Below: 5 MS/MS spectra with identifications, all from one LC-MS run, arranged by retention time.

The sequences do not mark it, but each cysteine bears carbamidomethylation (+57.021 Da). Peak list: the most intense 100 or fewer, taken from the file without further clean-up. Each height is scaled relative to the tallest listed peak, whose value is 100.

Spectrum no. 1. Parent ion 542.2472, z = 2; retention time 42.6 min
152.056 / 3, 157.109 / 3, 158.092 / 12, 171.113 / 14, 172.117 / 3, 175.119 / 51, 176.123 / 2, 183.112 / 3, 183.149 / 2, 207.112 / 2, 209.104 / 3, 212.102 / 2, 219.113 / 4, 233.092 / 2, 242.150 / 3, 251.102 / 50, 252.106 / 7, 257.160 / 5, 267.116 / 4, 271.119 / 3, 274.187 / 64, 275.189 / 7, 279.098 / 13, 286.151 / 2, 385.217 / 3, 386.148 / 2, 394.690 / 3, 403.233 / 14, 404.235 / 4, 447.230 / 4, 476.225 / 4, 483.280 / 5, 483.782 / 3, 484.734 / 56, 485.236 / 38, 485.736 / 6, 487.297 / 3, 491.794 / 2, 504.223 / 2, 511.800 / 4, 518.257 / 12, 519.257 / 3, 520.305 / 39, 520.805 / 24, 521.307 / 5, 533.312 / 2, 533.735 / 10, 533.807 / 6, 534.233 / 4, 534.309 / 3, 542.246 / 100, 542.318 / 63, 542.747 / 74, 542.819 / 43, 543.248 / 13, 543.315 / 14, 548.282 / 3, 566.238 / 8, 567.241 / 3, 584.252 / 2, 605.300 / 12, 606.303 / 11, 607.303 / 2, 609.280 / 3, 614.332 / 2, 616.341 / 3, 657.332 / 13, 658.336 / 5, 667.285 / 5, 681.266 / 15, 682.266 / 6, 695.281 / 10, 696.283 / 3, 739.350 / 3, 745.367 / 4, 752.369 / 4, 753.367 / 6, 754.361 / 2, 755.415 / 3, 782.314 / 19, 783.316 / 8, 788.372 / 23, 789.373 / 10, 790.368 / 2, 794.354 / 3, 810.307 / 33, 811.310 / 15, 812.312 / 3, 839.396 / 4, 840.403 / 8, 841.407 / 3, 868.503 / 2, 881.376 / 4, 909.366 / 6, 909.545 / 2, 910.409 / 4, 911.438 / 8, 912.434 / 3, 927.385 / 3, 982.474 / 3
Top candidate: DYMRDEVR 0.99
Assigned peaks:
parent++: 542.246
parent++ isotope: 542.747
y2: 274.187
y7++: 484.734
y1: 175.119
a2: 251.102
y7++ isotope: 485.236
b6: 810.307
y6-NH3: 788.372
a6: 782.314
b5: 681.266
b6 isotope: 811.310
y3: 403.233
b2: 279.098
y5-NH3: 657.332
parent++ 2nd isotope: 543.248
y4: 518.257
y1-NH3: 158.092
parent-NH3++: 533.735
y6-NH3 isotope: 789.373
b4: 566.238
a6 isotope: 783.316
y2 isotope: 275.189
a2 isotope: 252.106
y7++ 2nd isotope: 485.736
b5 isotope: 682.266
y2-NH3: 257.160
y5-NH3 isotope: 658.336
parent-NH3++ isotope: 534.233
y7-NH3++: 476.225
y3 isotope: 404.235
y3-H2O: 385.217
y4 isotope: 519.257
y6-NH3++: 394.690
b6 2nd isotope: 812.312
y1-H2O: 157.109
b4 isotope: 567.241
y1 isotope: 176.123
Likely also present: VAASFGTGSAGR, 2+, precursor 540.78. Ions: b2 171.113, b3 242.150, y5 447.230, y6 548.282, y7 605.300, y8 752.369, y9 839.396

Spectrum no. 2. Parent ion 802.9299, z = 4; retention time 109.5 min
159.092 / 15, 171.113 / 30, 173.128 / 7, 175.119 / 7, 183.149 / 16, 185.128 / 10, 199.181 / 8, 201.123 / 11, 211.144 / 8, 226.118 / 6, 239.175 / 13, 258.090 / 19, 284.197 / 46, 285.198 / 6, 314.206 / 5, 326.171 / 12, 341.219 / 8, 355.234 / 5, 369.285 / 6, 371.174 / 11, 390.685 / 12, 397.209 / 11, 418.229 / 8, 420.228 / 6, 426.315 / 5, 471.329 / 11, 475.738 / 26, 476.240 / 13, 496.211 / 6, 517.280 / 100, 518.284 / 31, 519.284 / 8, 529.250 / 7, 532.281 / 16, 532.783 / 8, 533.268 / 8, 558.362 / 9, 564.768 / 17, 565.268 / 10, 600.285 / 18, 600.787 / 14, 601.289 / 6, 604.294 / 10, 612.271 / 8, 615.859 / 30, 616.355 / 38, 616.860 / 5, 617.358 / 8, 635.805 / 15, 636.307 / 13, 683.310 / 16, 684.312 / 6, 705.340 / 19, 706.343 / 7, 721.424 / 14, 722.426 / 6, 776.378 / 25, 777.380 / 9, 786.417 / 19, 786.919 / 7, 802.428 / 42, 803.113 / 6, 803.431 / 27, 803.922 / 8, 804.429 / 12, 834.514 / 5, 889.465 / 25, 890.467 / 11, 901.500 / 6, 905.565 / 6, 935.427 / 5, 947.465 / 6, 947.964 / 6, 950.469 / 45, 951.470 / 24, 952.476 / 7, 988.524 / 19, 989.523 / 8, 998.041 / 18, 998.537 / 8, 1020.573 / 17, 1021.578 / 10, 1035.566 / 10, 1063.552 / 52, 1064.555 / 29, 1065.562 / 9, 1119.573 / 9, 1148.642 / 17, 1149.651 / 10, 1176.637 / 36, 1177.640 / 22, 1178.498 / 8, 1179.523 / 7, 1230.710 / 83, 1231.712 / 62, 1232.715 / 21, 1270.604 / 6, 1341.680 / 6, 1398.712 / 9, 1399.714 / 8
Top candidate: VALLGPGGDLVATHHAATLPAGSNSVWVPCIK 0.90
Assigned peaks:
y4: 517.280
b3: 284.197
y5: 616.355
y4 isotope: 518.284
b2: 171.113
y8: 988.524
immonium W: 159.092
internal-PCI: 371.174
y8 isotope: 989.523
y4 2nd isotope: 519.284
y5 isotope: 617.358
y3: 420.228
b3 isotope: 285.198
internal-PAG: 226.118
y7: 901.500
internal-ALLG: 355.234
Likely also present: NRPEDAPIGLIPIDAIYSPVKK, 3+, precursor 802.78. Ions: y4 471.329, y5 558.362, b5 612.271, b6 683.310, y6 721.424, b9 950.469, y9 1020.573, b10 1063.552, b11 1176.637, y11 1230.710

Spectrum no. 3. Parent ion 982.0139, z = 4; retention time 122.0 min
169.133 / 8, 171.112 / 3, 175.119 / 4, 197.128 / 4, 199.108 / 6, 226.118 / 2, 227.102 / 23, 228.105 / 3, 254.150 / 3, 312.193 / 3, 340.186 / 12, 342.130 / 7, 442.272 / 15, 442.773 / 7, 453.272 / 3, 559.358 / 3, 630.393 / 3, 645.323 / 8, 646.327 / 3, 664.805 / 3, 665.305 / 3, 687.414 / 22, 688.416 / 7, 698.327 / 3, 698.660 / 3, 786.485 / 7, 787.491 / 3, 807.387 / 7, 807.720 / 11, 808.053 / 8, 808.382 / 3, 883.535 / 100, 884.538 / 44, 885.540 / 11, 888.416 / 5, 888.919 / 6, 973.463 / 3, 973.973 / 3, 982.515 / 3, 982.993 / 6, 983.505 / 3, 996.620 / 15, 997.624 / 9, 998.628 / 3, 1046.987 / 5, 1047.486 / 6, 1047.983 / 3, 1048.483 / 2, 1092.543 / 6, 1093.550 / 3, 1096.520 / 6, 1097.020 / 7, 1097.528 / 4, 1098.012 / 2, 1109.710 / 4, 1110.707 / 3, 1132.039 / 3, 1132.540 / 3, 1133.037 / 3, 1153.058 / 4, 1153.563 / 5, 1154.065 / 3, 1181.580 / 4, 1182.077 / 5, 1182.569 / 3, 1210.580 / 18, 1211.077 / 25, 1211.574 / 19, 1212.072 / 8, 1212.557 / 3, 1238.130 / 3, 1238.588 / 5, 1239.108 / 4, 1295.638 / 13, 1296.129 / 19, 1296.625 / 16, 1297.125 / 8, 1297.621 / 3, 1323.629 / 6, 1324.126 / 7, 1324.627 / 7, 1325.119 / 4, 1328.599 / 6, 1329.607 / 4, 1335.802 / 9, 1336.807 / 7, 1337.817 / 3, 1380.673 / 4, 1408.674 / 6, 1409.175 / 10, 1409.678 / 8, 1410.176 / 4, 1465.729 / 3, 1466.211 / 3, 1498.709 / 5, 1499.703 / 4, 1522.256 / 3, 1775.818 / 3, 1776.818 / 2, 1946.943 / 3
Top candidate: AVPGAYCTLSHAGNVPVHNPGYVLDPEILPVGASILAR 0.90
Assigned peaks:
y9: 883.535
y9 isotope: 884.538
internal-PE: 227.102
y7: 687.414
b12-H2O isotope: 1211.574
b25++ isotope: 1296.129
b12-H2O: 1210.580
b25++ 2nd isotope: 1296.625
y9++: 442.272
y10: 996.620
b25++: 1295.638
internal-PEI: 340.186
y9 2nd isotope: 885.540
b27++ isotope: 1409.175
y13: 1335.802
y10 isotope: 997.624
b27++ 2nd isotope: 1409.678
internal-VP-CO: 169.133
b25++ 3rd isotope: 1297.125
internal-PGYVLD: 645.323
y13 isotope: 1336.807
internal-DPE: 342.130
y9++ isotope: 442.773
y7 isotope: 688.416
y8: 786.485
b27++: 1408.674
internal-PE-CO: 199.108
b23++ isotope: 1182.077
b15: 1498.709
b27++ 3rd isotope: 1410.176
y1: 175.119
y11: 1109.710
internal-VP: 197.128
b15 isotope: 1499.703
b23++: 1181.580
b2: 171.112
b22++ isotope: 1132.540
internal-PGYVLD isotope: 646.327
y6: 630.393
y5: 559.358
b19++ isotope: 973.973
b22++: 1132.039
b23++ 2nd isotope: 1182.569
internal-PEIL: 453.272
y11 isotope: 1110.707
y13 2nd isotope: 1337.817
b19++: 973.463
b22++ 2nd isotope: 1133.037
internal-VPG: 254.150
b24++: 1238.130
y8 isotope: 787.491
y10 2nd isotope: 998.628
internal-PE isotope: 228.105
internal-PGA: 226.118

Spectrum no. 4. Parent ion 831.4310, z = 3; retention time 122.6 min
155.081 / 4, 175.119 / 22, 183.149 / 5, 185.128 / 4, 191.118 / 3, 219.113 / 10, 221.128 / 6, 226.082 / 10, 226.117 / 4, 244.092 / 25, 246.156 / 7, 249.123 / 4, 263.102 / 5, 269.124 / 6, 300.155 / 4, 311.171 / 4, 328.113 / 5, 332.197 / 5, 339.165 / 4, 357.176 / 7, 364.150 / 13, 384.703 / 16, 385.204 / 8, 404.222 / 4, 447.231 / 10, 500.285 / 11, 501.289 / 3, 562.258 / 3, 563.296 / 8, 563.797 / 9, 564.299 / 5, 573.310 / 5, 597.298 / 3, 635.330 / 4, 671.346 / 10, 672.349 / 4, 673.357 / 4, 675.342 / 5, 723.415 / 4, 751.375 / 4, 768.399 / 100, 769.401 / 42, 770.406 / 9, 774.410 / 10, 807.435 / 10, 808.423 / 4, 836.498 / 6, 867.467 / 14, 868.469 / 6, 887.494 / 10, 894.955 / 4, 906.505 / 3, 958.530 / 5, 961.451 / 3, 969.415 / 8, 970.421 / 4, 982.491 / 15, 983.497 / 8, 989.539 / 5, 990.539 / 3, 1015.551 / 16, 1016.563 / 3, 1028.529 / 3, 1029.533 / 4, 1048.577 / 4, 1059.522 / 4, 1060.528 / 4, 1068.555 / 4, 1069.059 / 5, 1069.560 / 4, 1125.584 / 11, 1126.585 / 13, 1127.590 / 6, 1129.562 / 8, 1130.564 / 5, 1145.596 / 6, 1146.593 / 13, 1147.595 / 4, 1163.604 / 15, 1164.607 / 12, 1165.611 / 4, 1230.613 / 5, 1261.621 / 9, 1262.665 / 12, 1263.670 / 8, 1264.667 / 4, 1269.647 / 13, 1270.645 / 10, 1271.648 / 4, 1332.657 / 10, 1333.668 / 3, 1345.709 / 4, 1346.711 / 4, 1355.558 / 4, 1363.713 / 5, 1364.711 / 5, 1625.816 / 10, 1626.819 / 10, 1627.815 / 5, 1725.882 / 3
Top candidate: ENLPIRLPDDVTFDVPGNPLDR 0.99
Assigned peaks:
y7: 768.399
y7 isotope: 769.401
b2: 244.092
y1: 175.119
y7++: 384.703
b10: 1163.604
y9: 982.491
y8: 867.467
internal-TFD: 364.150
b11: 1262.665
b10 isotope: 1164.607
y4: 500.285
b14: 1625.816
b14 isotope: 1626.819
b2-H2O: 226.082
y6: 671.346
y7 2nd isotope: 770.406
b11 isotope: 1263.670
y7++ isotope: 385.204
y10: 1129.562
y9 isotope: 983.497
b3: 357.176
internal-TF-CO: 221.128
b7: 836.498
y8 isotope: 868.469
b10-H2O: 1145.596
internal-PGN: 269.124
y19++ isotope: 1069.059
internal-FD: 263.102
y10 isotope: 1130.564
internal-PDD: 328.113
b14 2nd isotope: 1627.815
y11: 1230.613
b12: 1363.713
b12 isotope: 1364.711
internal-TF: 249.123
b12-H2O: 1345.709
b12-H2O++: 673.357
y19++: 1068.555
internal-PG: 155.081
y7-NH3: 751.375
y19++ 2nd isotope: 1069.560
b12-H2O isotope: 1346.711
b3-H2O: 339.165
y6 isotope: 672.349
b10 2nd isotope: 1165.611
b9: 1048.577
b6: 723.415
b11 2nd isotope: 1264.667
y5-NH3: 597.298
y4 isotope: 501.289

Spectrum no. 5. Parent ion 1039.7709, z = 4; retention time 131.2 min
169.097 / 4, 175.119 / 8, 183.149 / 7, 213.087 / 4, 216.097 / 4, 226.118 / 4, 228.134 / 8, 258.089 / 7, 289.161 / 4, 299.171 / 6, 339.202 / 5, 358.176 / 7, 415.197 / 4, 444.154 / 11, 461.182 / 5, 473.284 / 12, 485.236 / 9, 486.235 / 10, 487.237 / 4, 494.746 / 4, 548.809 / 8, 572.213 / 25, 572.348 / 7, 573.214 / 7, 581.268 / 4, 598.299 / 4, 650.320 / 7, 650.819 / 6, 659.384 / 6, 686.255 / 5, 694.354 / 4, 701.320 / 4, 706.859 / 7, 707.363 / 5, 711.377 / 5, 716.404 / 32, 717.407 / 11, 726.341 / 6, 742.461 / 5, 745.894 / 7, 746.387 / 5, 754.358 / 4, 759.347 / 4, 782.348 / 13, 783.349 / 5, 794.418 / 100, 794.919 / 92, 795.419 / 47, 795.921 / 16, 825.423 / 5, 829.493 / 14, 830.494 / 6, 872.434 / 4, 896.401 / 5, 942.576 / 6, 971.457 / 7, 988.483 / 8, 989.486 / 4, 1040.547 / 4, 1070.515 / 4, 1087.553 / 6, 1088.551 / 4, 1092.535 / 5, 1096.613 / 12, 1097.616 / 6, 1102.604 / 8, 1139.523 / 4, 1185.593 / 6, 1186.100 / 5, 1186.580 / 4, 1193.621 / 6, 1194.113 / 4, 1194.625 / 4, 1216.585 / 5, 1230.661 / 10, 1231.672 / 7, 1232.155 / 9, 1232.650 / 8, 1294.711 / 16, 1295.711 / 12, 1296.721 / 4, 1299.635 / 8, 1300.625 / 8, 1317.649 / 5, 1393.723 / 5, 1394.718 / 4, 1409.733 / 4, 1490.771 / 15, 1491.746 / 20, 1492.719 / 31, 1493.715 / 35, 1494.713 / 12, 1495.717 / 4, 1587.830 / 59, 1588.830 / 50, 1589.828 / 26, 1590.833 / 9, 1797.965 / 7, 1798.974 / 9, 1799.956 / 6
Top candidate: INAANNLNYVETIAATNPCGEQPLPPYGACLLGSVNLAR 0.99
Assigned peaks:
y15++: 794.418
y15++ isotope: 794.919
y15: 1587.830
y15 isotope: 1588.830
y15++ 2nd isotope: 795.419
y7: 716.404
y15 2nd isotope: 1589.828
internal-PCGEQ: 572.213
y15++ 3rd isotope: 795.921
y14: 1490.771
y8: 829.493
y4: 473.284
internal-PCGE: 444.154
y7 isotope: 717.407
y12: 1230.661
internal-PPYGA: 486.235
y15 3rd isotope: 1590.833
y17 isotope: 1798.974
y1: 175.119
b9: 988.483
b2: 228.134
b12-H2O: 1299.635
y10: 1102.604
b9-NH3: 971.457
internal-PCGEQ isotope: 573.214
y17: 1797.965
y5: 572.348
y12 isotope: 1231.672
internal-PC: 258.089
internal-PPY: 358.176
y14++: 745.894
b3: 299.171
y9: 942.576
b10: 1087.553
y8 isotope: 830.494
y6: 659.384
b11: 1216.585
b7: 711.377
internal-QPL: 339.202
b12: 1317.649
y13: 1393.723
b8: 825.423
internal-TN: 216.097
internal-QP: 226.118
b7-NH3: 694.354
internal-PPYG: 415.197
b9 isotope: 989.486
b6: 598.299
y13 isotope: 1394.718
b6-NH3: 581.268
b10 isotope: 1088.551
internal-PPYGA isotope: 487.237

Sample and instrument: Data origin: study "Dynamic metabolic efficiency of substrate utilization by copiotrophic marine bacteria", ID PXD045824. Species in the dataset: Alteromonas macleodii and Ruegeria pomeroyi DSS-3. Experimental condition: strain: DSS-3; material: cells; medium: glucose + acetate. Proteolysis was carried out with trypsin. MS used: Orbitrap Fusion.